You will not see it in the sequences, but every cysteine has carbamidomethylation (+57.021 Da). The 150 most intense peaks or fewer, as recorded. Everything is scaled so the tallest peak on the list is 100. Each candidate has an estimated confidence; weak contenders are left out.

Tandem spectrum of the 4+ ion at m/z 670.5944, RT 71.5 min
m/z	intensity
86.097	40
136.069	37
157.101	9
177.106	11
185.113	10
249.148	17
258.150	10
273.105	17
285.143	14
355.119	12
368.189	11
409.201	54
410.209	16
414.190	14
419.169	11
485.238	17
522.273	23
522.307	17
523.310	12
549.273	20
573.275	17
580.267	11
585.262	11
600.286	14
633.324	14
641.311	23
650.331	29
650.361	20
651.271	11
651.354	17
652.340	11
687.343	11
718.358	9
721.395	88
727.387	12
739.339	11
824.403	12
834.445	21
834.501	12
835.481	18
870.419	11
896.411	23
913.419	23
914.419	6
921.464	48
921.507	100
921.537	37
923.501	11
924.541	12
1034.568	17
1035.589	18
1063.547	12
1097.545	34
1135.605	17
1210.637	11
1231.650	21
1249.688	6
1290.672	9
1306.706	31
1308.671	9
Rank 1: GVQENLNSALALYGNTISLAQLYAR
ID confidence: 90%
Other contenders: none
Modifications: none
Theoretical neutral mass: 2678.4028 Da
Precursor mass error: -20.2 ppm
Matched intensity: 38%
Bond coverage: 11 of 24
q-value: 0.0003
Source protein: 3-methyladenine DNA glycosylase (F7218_05710, A0A7K1P196)
Protein positions: 177-201
Precursor neutral mass: 2678.348 Da
Order not shown by the fragments: G1-E4, N5-L6, N7-A9, L10-A11, N15-I17, S18-L19, L22-R25
Peak identities: y4 = 522.307, y5 = 650.361, y6 = 721.395, y8 = 921.507, y11 = 1249.688, y12 = 1306.706, b4 = 414.190, b6 = 641.311, b9 = 913.419, b11 = 1097.545, b12 = 1210.637, y5-NH3 = 633.324, b9-NH3 = 896.411, imm L/I = 86.097, y4 13C = 523.310, b9 13C = 914.419

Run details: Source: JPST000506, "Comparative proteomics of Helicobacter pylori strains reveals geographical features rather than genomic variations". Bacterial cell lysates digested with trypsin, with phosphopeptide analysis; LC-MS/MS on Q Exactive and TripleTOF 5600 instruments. Experimental condition: organism: Helicobacter pylori. Enzyme: trypsin.